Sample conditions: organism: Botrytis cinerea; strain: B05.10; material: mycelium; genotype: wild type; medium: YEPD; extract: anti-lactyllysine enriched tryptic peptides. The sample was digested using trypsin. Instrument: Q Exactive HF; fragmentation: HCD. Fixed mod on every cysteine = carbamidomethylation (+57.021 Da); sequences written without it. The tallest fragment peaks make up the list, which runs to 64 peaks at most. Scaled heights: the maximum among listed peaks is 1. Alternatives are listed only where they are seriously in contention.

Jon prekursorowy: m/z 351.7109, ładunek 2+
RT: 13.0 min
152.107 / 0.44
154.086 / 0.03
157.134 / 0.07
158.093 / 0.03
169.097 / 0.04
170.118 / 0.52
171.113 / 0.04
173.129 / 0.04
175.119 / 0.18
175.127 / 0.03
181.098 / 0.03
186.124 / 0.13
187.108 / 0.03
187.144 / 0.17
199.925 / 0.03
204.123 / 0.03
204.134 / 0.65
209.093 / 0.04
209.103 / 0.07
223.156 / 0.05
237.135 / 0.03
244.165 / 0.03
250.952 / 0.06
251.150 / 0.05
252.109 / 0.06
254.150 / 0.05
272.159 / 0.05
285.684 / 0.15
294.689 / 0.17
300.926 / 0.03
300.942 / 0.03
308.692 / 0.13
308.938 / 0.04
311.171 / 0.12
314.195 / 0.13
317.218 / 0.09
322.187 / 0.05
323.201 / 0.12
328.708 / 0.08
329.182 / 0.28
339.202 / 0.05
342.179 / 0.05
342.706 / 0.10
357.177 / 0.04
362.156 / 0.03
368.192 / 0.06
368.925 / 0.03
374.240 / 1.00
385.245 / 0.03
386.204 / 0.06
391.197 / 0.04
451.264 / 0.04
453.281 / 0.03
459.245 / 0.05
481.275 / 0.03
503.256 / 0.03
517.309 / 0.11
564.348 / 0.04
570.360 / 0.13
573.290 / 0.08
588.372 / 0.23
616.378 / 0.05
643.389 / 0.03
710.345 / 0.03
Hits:
#1 GGK(+86.04)GLGK: probable, 90%
PTMs: hydroxyisobutyrylation on K3 | Formula: C30H55N9O10 | Calculated monoisotopic mass: 701.4072 Da | Precursor error: +0.1 ppm | Intensity explained: 48% | Precursor neutral mass: 701.407 Da
Explained peaks:
152.107 / 0.44 [n/a]
154.086 / 0.03 [n/a]
157.134 / 0.07 [n/a]
158.093 / 0.03 [n/a]
169.097 / 0.04 [n/a]
170.118 / 0.52 [n/a]
171.113 / 0.04 [GL internal]
173.129 / 0.04 [n/a]
175.119 / 0.18 [n/a]
175.127 / 0.03 [n/a]
181.098 / 0.03 [n/a]
186.124 / 0.13 [y2-H2O]
187.108 / 0.03 [y2-NH3]
187.144 / 0.17 [n/a]
199.925 / 0.03 [n/a]
204.123 / 0.03 [n/a]
204.134 / 0.65 [y2]
209.093 / 0.04 [n/a]
209.103 / 0.07 [n/a]
223.156 / 0.05 [n/a]
237.135 / 0.03 [n/a]
244.165 / 0.03 [GK(+86.04)-CO internal]
250.952 / 0.06 [n/a]
251.150 / 0.05 [n/a]
252.109 / 0.06 [n/a]
254.150 / 0.05 [n/a]
272.159 / 0.05 [GK(+86.04) internal]
285.684 / 0.15 [n/a]
294.689 / 0.17 [y5++]
300.926 / 0.03 [n/a]
300.942 / 0.03 [n/a]
308.692 / 0.13 [n/a]
308.938 / 0.04 [n/a]
311.171 / 0.12 [b3-H2O]
314.195 / 0.13 [n/a]
317.218 / 0.09 [y3]
322.187 / 0.05 [n/a]
323.201 / 0.12 [y6++]
328.708 / 0.08 [n/a]
329.182 / 0.28 [b3]
339.202 / 0.05 [n/a]
342.179 / 0.05 [n/a]
342.706 / 0.10 [p-H2O++]
357.177 / 0.04 [n/a]
362.156 / 0.03 [n/a]
368.192 / 0.06 [b4-H2O]
368.925 / 0.03 [n/a]
374.240 / 1.00 [y4]
385.245 / 0.03 [K(+86.04)GL internal]
386.204 / 0.06 [b4]
391.197 / 0.04 [n/a]
451.264 / 0.04 [n/a]
453.281 / 0.03 [n/a]
459.245 / 0.05 [n/a]
481.275 / 0.03 [b5-H2O]
503.256 / 0.03 [n/a]
517.309 / 0.11 [n/a]
564.348 / 0.04 [n/a]
570.360 / 0.13 [n/a]
573.290 / 0.08 [n/a]
588.372 / 0.23 [y5]
616.378 / 0.05 [n/a]
643.389 / 0.03 [n/a]
710.345 / 0.03 [n/a]